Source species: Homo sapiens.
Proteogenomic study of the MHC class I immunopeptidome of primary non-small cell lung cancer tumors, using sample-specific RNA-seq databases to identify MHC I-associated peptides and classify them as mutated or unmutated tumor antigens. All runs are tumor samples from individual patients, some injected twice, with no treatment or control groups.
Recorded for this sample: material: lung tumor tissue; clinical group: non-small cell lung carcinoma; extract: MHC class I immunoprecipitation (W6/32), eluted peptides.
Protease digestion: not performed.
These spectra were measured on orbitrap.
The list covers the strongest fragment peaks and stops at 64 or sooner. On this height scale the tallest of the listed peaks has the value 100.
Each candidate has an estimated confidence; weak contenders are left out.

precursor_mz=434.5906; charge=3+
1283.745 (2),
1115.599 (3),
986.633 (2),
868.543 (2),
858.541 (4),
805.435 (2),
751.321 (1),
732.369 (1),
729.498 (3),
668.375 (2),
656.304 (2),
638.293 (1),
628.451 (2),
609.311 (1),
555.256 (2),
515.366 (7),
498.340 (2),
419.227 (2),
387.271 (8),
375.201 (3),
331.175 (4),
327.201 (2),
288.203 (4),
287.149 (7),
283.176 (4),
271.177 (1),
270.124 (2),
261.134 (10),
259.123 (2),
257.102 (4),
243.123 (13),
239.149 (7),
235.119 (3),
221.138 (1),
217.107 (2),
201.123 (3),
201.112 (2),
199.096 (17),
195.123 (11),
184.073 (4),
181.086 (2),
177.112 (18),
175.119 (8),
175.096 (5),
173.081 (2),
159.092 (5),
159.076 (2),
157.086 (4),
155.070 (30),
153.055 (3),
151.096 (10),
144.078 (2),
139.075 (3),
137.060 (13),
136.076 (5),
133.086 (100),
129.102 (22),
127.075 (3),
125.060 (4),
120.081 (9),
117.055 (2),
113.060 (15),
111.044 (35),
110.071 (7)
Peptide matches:
1) EWKETLKVLR 90%
Mods: none | Share of listed intensity explained: 11% | Cleavages seen: 8 of 9 | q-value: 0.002 | Species: Homo sapiens | Measured neutral mass: 1300.750 Da
Ions assigned: {"387.271": "y3", "175.119": "y1", "515.366": "y4", "159.092": "imm W", "858.541": "y7", "288.203": "y2", "729.498": "y6", "986.633": "y8", "628.451": "y5", "498.340": "y4-NH3", "555.256": "b4-H2O", "656.304": "b5-H2O", "271.177": "y2-NH3"}